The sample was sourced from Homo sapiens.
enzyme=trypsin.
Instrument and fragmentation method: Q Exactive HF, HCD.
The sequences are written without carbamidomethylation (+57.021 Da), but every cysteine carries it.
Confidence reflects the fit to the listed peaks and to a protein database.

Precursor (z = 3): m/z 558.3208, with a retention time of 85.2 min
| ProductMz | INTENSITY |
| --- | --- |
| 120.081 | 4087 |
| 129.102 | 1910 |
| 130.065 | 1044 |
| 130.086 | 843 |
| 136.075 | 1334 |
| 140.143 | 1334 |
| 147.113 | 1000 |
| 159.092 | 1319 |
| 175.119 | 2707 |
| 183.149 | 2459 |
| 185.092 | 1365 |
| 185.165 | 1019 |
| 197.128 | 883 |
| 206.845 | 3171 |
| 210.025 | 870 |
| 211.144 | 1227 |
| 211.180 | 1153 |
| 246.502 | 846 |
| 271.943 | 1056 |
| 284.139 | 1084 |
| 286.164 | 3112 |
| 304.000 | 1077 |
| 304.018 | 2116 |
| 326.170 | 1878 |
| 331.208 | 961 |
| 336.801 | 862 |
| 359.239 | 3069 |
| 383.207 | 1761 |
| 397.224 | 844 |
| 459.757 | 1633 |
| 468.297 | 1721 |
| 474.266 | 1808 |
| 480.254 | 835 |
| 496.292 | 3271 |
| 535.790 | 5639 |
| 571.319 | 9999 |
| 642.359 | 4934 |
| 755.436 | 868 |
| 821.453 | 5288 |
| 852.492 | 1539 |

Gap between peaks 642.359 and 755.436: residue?
The peaks are 113.077 apart, matching leucine or isoleucine (L/I) with residue mass 113.084.

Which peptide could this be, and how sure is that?
VPWIPLDPLAPDLAR
Confidence in the match: 99%

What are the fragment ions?
159.09: W immonium
175.12: y1
183.15: internal-IP-CO
197.13: b2
211.14: internal-IP
284.14: internal-PW
286.16: y5++
326.17: internal-PLD
359.24: y3
383.21: b3
397.22: internal-PWI
468.30: a4
474.27: y4
496.29: b4
571.32: y5
642.36: y6
755.44: y7
821.45: b7
852.49: y8